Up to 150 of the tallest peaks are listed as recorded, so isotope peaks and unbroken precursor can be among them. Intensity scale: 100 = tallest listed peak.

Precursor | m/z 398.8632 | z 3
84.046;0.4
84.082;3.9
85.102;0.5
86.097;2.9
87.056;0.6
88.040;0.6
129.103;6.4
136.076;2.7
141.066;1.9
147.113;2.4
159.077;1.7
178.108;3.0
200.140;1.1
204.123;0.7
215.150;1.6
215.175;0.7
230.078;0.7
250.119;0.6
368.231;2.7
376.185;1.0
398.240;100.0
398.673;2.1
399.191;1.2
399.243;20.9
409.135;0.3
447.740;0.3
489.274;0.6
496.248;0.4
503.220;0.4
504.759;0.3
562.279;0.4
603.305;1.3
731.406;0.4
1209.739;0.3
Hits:
1. ADNYKNINDK (99%)
Modifications: none; Formula: C50H79N15O19; Calculated mass: 1193.5677 Da; Intensity explained: 16%; Cleavages seen: 8 of 9; Protein match: PRE-binding protein (PF3D7_1011800, Q8IJS7); Taxon: Plasmodium falciparum; Measured neutral mass: 1193.568 Da; Order not shown by the fragments: N8-D9
Peak identities:
- y1, 147.11
- y3, 376.19
- y4, 489.27
- y5, 603.31
- y6, 731.41
- y7^2+, 447.74
- y8^2+, 504.76
- y9^2+, 562.28
- y1-H2O, 129.10
- y8-NH3^2+, 496.25
- a2, 159.08
- immonium K-NH3, 84.08
- immonium L/I, 86.10
- immonium N, 87.06
- immonium D, 88.04
- immonium Y, 136.08

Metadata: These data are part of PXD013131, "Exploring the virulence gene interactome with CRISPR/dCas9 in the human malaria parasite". Sample from Plasmodium falciparum 3D7. Recorded for this sample: strain: 3D7. Enzyme used for proteolysis: trypsin. MS2 spectra: HCD, acquired on Q Exactive HF-X.